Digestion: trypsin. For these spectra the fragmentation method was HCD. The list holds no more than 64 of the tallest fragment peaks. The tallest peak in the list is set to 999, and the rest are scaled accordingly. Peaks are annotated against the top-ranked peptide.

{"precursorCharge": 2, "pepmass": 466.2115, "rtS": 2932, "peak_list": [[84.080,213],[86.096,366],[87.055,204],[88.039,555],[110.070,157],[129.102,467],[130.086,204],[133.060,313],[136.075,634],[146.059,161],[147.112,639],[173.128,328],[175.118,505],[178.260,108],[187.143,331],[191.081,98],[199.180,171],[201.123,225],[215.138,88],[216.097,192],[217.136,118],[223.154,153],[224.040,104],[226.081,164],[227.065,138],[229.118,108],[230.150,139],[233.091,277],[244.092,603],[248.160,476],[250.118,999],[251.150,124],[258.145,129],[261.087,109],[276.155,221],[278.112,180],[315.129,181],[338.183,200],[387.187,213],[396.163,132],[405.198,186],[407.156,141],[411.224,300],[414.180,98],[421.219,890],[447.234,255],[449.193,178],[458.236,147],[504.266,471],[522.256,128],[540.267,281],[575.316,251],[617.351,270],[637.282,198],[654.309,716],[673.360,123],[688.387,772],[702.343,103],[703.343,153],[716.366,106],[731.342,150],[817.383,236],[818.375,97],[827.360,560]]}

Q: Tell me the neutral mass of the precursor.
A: 930.408 Da. Working: subtract the proton mass 1.00728 from the m/z, then multiply by 2.

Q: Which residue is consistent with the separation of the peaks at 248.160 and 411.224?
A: The residue matching the gap of 163.064 is tyrosine (Y), residue mass 163.063.

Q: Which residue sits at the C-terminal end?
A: It is lysine (K).

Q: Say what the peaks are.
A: y1 +K at 147.112 | y2 +T at 248.160 | y3 +Y at 411.224 | y4 +E at 540.267 | y5 +N at 654.309 | y6 +Y at 817.383 | b2 +NY at 278.112 | y1-H2O at 129.102 | y1-NH3 at 130.086 | y2-H2O at 230.150 | y4-H2O at 522.256 | y5-NH3 at 637.282 | b2-NH3 at 261.087 | a1 at 87.055 | a2 at 250.118 | internal-YNE at 407.156 | K-NH3 immonium at 84.080 | Y immonium at 136.075

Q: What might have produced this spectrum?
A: {"NYNEYTK": 0.99}

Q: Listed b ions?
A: b2.

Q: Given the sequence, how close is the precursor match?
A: Using the theoretical m/z of 466.2114, one obtains an error of +0.1 ppm.